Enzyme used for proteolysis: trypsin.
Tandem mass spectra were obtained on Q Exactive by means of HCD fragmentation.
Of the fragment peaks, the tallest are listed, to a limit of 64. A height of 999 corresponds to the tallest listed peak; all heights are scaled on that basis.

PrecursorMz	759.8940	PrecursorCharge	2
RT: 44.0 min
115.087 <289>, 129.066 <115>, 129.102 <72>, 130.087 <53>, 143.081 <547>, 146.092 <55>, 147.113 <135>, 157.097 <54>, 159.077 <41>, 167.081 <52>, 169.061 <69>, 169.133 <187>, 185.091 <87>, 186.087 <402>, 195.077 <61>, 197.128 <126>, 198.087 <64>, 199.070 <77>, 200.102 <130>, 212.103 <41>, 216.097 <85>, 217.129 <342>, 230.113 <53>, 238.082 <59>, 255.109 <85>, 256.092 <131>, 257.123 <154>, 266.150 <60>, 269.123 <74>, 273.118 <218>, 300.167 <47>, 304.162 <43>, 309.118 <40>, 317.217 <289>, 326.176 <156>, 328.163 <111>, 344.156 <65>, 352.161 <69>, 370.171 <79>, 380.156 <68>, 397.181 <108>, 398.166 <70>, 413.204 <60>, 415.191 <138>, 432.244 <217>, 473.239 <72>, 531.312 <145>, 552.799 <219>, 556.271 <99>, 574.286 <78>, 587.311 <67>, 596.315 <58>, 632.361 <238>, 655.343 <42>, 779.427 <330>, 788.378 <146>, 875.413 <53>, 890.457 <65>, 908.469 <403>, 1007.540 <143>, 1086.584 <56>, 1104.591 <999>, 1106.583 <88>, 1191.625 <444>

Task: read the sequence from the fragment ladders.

Charge 2+ and m/z 759.8940 put the neutral mass of the precursor at 1517.773 Da.

y ions in order from the C-terminus, measured from water plus a proton (19.018):
y1 147.113: +128.095 = K
y3 317.217: +170.104 = perhaps A + V, or G + L/I (order unknown)
y4 432.244: +115.027 = D
y5 531.312: +99.068 = V
y6 632.361: +101.049 = T
y7 779.427: +147.066 = F
y8 908.469: +129.042 = E
y9 1007.540: +99.071 = V
y10 1104.591: +97.051 = P
y11 1191.625: +87.034 = S
Taking the last y ion from MH+ leaves 327.16 = a gap of unknown composition

b-ion series, N-terminus onward, starting at 1.007 (a proton):
b2 143.081: +142.074 = possibly A + A
b3 200.102: +57.021 = G
b4 328.163: +128.061 = Q
b5 415.191: +87.028 = S

Combined: [gap 142.074]GQSPVEFTVD[gap 170.104]K. These steps give only the mass of each gap.

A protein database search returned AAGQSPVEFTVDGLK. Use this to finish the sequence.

142.074: AA, 142.074 by calculation
170.104: GL, 170.106 by calculation
Its calculated mass is 1517.773 Da, and the precursor gives 1517.773.

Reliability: firm
Labelled peaks:
115.087 a2
129.066 int(AG)
129.102 y1-H2O
130.087 y1-NH3
143.081 b2
147.113 y1
157.097 int(SP-CO)
167.081 int(SP-H2O)
169.133 int(PV-CO)
185.091 int(SP)
186.087 int(GQ)
197.128 int(PV)
198.087 int(QS-H2O)
200.102 b3
216.097 int(QS)
255.109 int(GQS-H2O)
257.123 int(AGQ)
273.118 int(GQS)
300.167 a4
317.217 y3
328.163 b4
344.156 int(AGQS)
370.171 int(GQSP)
397.181 b5-H2O
398.166 b5-NH3
413.204 int(SPVE)
415.191 b5
432.244 y4
473.239 int(PVEF)
531.312 y5
552.799 y10++
574.286 int(PVEFT)
587.311 y11-H2O++
596.315 y11++
632.361 y6
779.427 y7
890.457 y8-H2O
908.469 y8
1007.540 y9
1086.584 y10-H2O
1104.591 y10
1191.625 y11